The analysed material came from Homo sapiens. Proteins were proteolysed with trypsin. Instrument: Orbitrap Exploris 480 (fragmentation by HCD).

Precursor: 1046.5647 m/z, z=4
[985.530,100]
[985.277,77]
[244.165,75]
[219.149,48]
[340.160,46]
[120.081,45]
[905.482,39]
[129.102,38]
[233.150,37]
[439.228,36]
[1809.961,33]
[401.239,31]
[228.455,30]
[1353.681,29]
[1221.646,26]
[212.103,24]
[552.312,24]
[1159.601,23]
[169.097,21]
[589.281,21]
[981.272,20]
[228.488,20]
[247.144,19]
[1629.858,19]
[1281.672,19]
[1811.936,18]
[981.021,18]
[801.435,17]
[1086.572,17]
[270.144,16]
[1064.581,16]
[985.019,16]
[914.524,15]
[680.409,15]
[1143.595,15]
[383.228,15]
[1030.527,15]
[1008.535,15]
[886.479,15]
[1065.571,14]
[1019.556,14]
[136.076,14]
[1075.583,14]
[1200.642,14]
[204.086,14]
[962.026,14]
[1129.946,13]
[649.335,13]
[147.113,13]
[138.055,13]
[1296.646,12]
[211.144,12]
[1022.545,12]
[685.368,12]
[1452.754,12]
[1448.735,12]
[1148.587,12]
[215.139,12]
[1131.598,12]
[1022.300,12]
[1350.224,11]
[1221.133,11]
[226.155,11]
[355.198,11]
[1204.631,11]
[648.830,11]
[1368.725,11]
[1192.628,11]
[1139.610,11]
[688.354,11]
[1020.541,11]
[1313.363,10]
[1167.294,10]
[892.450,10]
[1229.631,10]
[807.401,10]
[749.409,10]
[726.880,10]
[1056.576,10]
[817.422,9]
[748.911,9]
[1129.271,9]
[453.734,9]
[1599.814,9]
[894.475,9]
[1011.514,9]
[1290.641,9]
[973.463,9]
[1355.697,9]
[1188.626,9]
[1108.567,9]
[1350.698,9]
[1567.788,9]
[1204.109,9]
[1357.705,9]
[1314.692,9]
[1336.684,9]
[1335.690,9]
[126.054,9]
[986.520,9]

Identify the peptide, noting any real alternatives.
- VFPNQVLKPFLEDSKYQNLLPLFVGHNMLLVSEEPK (very high, 99%)

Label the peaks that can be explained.
120.081 is F immonium | 129.102 is y1-H2O | 136.076 is Y immonium | 147.113 is y1 | 219.149 is a2 | 226.155 is y2-H2O | 244.165 is y2 | 247.144 is b2 | 340.160 is int PNQ | 355.198 is y3-H2O | 439.228 is int PNQV | 552.312 is int PNQVL | 589.281 is y5 | 648.830 is y11^2 | 649.335 is y11^2 iso1 | 680.409 is int PNQVLK | 685.368 is b6 | 688.354 is y6 | 726.880 is y13^2 | 801.435 is y7 | 905.482 is y16^2 | 914.524 is y8 | 962.026 is y17^2 | 1008.535 is b17-H2O^2 | 1075.583 is y19^2 | 1086.572 is y28^3 | 1129.271 is y29^3 | 1139.610 is y20^2 | 1159.601 is y10 | 1221.133 is y21^2 | 1296.646 is y11 | 1353.681 is y12 | 1452.754 is y13 | 1599.814 is y14 | 1809.961 is y16

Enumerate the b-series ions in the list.
b2 and b6.

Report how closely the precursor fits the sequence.
m/z (calc) = 1046.5630; error = +1.7 ppm.